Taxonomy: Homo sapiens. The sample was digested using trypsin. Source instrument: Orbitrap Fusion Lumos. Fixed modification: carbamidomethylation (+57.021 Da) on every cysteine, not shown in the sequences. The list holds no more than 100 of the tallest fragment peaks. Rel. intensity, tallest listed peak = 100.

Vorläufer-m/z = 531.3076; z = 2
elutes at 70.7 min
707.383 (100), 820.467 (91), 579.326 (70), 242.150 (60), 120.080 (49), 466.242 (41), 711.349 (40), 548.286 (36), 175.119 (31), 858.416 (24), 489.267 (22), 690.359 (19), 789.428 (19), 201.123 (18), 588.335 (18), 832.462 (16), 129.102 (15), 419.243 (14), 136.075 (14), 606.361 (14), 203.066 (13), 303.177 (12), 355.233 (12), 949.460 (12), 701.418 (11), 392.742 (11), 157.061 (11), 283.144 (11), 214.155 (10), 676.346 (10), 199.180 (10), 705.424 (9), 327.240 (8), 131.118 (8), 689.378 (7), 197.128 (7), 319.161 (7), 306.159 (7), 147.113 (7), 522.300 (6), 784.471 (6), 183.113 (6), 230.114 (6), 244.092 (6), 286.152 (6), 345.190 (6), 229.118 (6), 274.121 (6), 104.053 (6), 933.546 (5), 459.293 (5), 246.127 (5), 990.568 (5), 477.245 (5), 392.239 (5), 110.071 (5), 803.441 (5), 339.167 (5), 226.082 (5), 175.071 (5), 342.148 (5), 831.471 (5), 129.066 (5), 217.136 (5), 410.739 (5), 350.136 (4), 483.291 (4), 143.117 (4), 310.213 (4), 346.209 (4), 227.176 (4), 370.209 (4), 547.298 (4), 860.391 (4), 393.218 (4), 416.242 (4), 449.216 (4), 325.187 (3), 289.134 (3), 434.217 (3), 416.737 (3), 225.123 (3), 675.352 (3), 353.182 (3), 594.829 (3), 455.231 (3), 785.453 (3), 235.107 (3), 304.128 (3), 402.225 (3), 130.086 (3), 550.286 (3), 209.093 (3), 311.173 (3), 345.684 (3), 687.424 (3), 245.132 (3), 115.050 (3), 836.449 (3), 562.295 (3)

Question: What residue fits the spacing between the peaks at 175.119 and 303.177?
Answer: It works out to 128.058, which fits glutamine (Q) (residue mass 128.059).

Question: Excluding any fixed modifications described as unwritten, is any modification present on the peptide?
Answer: No, there is none to report.

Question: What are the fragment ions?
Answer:
175.12 → y1 +R
303.18 → y2 +Q
466.24 → y3 +Y
579.33 → y4 +L
707.38 → y5 +Q
820.47 → y6 +L
410.74 → y6++
933.55 → y7 +I
990.57 → y8 +G
129.07 → b2 +AG
242.15 → b3 +I
355.23 → b4 +L
483.29 → b5 +Q
286.15 → y2-NH3
449.22 → y3-NH3
562.30 → y4-NH3
690.36 → y5-NH3
345.68 → y5-NH3++
803.44 → y6-NH3
402.23 → y6-NH3++
214.16 → a3
327.24 → a4
522.30 → precursor-H2O++
199.18 → IL-CO internal
227.18 → IL internal
136.08 → immonium Y

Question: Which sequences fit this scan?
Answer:
1. AGILQLYQR, probability 99%

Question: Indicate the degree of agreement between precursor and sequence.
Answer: Taking 531.3087 as the calculated m/z, the error equals -2.1 ppm.